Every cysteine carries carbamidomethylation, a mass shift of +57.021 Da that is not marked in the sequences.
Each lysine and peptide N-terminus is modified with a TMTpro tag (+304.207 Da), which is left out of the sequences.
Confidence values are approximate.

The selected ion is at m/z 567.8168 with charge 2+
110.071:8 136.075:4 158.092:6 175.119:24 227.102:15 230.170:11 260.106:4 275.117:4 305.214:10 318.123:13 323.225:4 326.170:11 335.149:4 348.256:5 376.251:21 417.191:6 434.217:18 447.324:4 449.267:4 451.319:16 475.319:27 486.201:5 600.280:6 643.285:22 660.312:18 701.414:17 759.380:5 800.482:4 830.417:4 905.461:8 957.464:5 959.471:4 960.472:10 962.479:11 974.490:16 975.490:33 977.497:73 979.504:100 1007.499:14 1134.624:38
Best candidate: AVPEVCR (prob. 99%)
Modified residues: only the fixed ones | Monoisotopic mass: 1133.6188 Da | Bond coverage: 5 of 6 | From protein: RNA-binding protein Ro60 (RO60, O08848) | Measured neutral mass: 1133.619 Da | Order not fixed by the main ion series: P3-E4
Explained peaks: 158.09 y1-NH3; 175.12 y1; 305.21 intact tag; 318.12 y2-NH3; 326.17 internal VPE; 335.15 y2; 348.26 a1; 376.25 b1; 417.19 y3-NH3; 434.22 y3; 447.32 a2; 475.32 b2; 486.20 internal PEVC; 643.29 y5-NH3; 660.31 y5; 701.41 b4; 759.38 y6; 800.48 b5; 1134.62 prec

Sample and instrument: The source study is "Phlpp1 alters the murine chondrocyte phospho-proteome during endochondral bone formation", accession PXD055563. This one is from Mus musculus. Recorded for this sample: material: chondrocytes; extract: total protein (unenriched); fraction: 09. Peptides were produced with trypsin as the protease. Mass spectrometer used: Orbitrap Fusion Lumos.